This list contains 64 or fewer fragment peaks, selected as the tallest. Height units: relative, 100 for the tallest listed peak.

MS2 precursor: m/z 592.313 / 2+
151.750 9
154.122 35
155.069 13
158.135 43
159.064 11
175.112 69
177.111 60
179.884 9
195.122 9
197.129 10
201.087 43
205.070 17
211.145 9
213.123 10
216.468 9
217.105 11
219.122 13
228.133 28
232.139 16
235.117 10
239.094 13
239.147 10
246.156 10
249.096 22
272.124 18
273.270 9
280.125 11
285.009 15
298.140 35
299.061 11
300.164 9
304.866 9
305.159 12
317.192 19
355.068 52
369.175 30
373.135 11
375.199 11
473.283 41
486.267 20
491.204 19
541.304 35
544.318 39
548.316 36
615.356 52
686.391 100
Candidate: [Gln->pyro-Glu]-QSVAEAAAGVAAR (confidence 90%)
Modified residues: cyclisation to pyroglutamate on the N-terminus | Molecular formula: C49H82N16O18 | Theoretical neutral mass: 1182.5993 Da | Intensity explained: 36% | Bonds covered: 8 of 12 | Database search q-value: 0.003 | Protein's organism: Chlamydomonas reinhardtii | Observed mass: 1182.611 Da
Peak assignments: 686.391 = y8; 615.356 = y7; 473.283 = y5; 544.318 = y6; 298.140 = b3; 369.175 = b4; 228.133 = internal-AGV; 317.192 = y3; 272.124 = internal-AEA; 280.125 = b3-H2O; 246.156 = y2; 300.164 = y3-NH3

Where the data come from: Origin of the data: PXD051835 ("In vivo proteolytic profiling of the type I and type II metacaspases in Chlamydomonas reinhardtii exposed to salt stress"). The specimen is from Chlamydomonas reinhardtii. The digesting enzyme was trypsin. Recorded on Q Exactive HF.